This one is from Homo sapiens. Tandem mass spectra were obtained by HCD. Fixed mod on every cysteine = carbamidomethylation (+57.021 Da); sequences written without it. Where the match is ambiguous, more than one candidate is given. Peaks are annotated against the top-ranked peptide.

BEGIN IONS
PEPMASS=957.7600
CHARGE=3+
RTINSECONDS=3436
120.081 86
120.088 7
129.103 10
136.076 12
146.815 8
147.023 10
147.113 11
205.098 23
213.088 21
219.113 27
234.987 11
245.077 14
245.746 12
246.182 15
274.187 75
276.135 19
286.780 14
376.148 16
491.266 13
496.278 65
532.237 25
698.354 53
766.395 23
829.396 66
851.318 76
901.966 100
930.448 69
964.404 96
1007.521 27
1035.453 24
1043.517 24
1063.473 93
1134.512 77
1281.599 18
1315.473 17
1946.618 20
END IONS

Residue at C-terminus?
K, lysine.

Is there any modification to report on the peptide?
Nope.

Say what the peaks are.
| m/z | ion |
|---|---|
| 120.081 | imm F |
| 129.103 | y1-H2O |
| 136.076 | imm Y |
| 147.113 | y1 |
| 219.113 | internal AF |
| 245.077 | internal DE |
| 246.182 | y2 |
| 496.278 | y4 |
| 532.237 | b9++ |
| 698.354 | y6 |
| 829.396 | y7 |
| 851.318 | b7 |
| 930.448 | y8 |
| 964.404 | b8 |
| 1043.517 | y9 |
| 1063.473 | b9 |
| 1134.512 | b10 |

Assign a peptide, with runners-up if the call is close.
YRDEDGDLVAFSSDEELTMAMSYVK
How sure: near certain
Lower-ranked matches: nothing close

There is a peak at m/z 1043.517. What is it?
m/z 1043.517, ion y9, the last 9 residues (LTMAMSYVK), charge 1+.

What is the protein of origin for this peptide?
Sequestosome-1 (SQSTM1, Q13501), residues 67 to 91.

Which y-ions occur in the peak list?
y1, y2, y4, y6, y7, y8 and y9.